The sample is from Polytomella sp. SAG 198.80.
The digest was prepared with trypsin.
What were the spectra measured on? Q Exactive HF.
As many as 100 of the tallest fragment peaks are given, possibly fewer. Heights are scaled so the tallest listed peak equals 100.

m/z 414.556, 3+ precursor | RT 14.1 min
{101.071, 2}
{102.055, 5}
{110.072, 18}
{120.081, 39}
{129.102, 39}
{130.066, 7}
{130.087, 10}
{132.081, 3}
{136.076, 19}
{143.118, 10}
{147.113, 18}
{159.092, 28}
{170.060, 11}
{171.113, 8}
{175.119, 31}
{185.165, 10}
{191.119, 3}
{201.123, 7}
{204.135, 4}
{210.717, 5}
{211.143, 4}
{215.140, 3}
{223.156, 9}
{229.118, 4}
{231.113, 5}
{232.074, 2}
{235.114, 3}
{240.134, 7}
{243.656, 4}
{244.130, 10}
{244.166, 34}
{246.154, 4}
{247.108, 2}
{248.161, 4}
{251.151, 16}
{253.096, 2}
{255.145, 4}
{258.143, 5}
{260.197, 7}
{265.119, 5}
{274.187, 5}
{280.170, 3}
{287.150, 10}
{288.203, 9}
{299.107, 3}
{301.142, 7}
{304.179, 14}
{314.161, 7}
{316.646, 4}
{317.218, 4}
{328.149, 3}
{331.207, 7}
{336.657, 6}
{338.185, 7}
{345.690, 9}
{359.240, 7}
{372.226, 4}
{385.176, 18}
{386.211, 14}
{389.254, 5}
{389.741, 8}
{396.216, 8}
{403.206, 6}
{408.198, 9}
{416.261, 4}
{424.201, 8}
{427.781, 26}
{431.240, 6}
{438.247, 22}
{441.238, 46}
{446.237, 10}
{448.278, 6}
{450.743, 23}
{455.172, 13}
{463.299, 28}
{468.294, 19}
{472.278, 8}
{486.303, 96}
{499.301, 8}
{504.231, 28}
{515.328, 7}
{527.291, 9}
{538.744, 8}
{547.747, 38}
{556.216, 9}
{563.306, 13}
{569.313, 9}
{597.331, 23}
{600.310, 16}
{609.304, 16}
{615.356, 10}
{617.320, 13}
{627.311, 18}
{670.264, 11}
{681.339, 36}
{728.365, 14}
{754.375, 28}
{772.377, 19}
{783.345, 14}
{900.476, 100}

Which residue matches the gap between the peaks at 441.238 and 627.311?
Gap 186.073: tryptophan (W), residue mass 186.079.

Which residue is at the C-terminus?
That is arginine (R).

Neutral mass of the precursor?
1240.646 Da, from (m/z − 1.00728) × 3.

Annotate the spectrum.
175.119: y1, 288.203: y2, 389.254: y3, 486.303: y4, 243.656: y4(2+), 615.356: y5, 304.179: b2, 441.238: b3, 627.311: b4, 314.161: b4(2+), 372.226: y3-NH3, 468.294: y4-H2O, 597.331: y5-H2O, 287.150: b2-NH3, 609.304: b4-H2O, 328.149: internal EPT, 102.055: imm E, 110.072: imm H, 120.081: imm F, 159.092: imm W

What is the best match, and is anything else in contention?
FRHWEPTIR - near certain

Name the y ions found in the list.
y1, y2, y3, y4 and y5.

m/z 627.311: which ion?
The peak at m/z 627.311 is b4: the first 4 residues (FRHW), charge 1+.

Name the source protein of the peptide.
NADH dehydrogenase [ubiquinone] 1 beta subcomplex subunit 9 (PPAR00522_LOCUS1245, A0A7S0UJY7, Polytomella parva), residues 73 to 81.